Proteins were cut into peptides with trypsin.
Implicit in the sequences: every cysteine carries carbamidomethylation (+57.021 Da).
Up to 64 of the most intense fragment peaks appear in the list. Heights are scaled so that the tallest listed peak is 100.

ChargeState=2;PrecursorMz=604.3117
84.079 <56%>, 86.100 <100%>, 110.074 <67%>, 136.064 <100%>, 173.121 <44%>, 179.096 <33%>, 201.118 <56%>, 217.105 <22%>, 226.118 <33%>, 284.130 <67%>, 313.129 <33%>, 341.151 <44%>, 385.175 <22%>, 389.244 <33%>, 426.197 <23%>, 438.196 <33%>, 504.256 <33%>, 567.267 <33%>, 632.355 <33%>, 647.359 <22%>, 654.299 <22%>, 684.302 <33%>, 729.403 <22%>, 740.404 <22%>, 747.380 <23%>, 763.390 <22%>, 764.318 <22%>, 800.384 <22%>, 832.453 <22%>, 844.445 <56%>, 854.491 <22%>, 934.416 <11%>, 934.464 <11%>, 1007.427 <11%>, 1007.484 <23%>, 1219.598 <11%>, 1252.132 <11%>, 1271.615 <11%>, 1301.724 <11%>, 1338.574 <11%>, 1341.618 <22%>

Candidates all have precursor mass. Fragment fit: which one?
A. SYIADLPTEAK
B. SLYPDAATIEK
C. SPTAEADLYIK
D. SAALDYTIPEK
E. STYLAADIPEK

B, that is, SLYPDAATIEK.

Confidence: secure
Peak assignments: immonium K-17 at 84.079, a2 at 173.121, b2 at 201.118, y3 at 389.244, y9^2 at 504.256, y6 at 632.355, y7-18 at 729.403, y7 at 747.380, y8 at 844.445, y9 at 1007.484